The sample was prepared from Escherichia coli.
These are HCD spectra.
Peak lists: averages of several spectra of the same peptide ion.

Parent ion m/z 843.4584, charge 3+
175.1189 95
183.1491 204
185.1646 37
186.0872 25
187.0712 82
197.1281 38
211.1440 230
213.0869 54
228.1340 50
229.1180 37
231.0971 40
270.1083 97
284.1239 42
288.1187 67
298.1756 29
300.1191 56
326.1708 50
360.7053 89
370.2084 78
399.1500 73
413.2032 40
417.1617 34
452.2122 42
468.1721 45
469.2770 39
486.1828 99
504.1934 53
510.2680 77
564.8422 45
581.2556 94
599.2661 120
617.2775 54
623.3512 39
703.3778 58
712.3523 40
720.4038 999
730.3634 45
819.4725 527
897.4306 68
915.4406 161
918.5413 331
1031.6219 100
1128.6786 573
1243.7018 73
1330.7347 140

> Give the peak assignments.
175.1189: y1
183.1491: internal PL-CO
186.0872: internal NA
187.0712: b2
197.1281: internal VP
211.1440: internal PL
213.0869: internal DP
228.1340: internal IN
231.0971: internal TE
270.1083: b3-H2O
288.1187: b3
298.1756: internal PLS
300.1191: internal SDP
326.1708: internal DPL
360.7053: y6(2+)
370.2084: internal NALA
399.1500: b4-H2O
413.2032: internal SDPL
417.1617: b4
486.1828: b5-H2O
504.1934: b5
510.2680: y4
564.8422: y10(2+)
599.2661: b6-H2O
617.2775: b6
623.3512: y5
703.3778: y6-NH3
712.3523: b7-H2O
720.4038: y6
730.3634: b7
819.4725: y7
897.4306: b9-H2O
915.4406: b9
918.5413: y8
1031.6219: y9
1128.6786: y10
1243.7018: y11
1330.7347: y12

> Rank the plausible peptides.
DATESIINALAVSDPLVVPLSFTR
Assignment confidence: 99%